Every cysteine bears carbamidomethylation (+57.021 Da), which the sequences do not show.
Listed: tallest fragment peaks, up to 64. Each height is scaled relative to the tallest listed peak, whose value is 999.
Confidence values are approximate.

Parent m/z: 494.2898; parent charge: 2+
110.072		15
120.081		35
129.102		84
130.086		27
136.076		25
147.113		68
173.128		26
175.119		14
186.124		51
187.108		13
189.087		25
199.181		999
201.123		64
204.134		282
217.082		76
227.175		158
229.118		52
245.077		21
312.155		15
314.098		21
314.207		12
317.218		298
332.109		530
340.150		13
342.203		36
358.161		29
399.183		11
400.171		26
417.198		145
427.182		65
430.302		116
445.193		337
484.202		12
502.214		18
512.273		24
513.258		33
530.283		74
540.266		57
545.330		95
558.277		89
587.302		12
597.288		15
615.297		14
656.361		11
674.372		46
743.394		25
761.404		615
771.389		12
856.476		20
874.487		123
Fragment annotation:
y1	147.11
y2	204.13
y3	317.22
y4	430.30
y5	545.33
y6	674.37
y7	761.40
y8	874.49
b2	227.18
b3	314.21
b5	558.28
y1-H2O	129.10
y1-NH3	130.09
y2-H2O	186.12
y2-NH3	187.11
y6-H2O	656.36
y7-H2O	743.39
y8-H2O	856.48
b5-H2O	540.27
a2	199.18
a5	530.28
internal IS-CO	173.13
internal SE-CO	189.09
internal IS	201.12
internal SE	217.08
internal DL	229.12
internal ED	245.08
internal SED-H2O	314.10
internal SED	332.11
internal EDL-H2O	340.15
internal DLL	342.20
internal EDL	358.16
internal ISED	445.19
Plausible peptides:
#1 IISEDLLGK, 0.99
Calculated monoisotopic mass: 986.5648 Da | Mass error: +0.2 ppm | Share of listed intensity explained: 90% | Observed mass: 986.565 Da

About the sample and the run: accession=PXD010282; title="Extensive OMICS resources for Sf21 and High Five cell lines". The study's record names Spodoptera frugiperda and Trichoplusia ni. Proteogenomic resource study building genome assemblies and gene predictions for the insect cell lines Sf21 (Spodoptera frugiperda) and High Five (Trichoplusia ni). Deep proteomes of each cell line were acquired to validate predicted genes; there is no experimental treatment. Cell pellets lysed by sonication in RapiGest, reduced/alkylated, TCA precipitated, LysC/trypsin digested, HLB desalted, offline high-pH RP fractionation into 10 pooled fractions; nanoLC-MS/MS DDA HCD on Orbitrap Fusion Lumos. Recorded for this sample: strain: Sf21; material: cells; extract: tryptic peptides, high pH reversed-phase prefractionated; method: MaxQuant Andromeda peak list, HCD FTMS. The protease here was trypsin. Note that fragments of known charge are reported as if singly charged.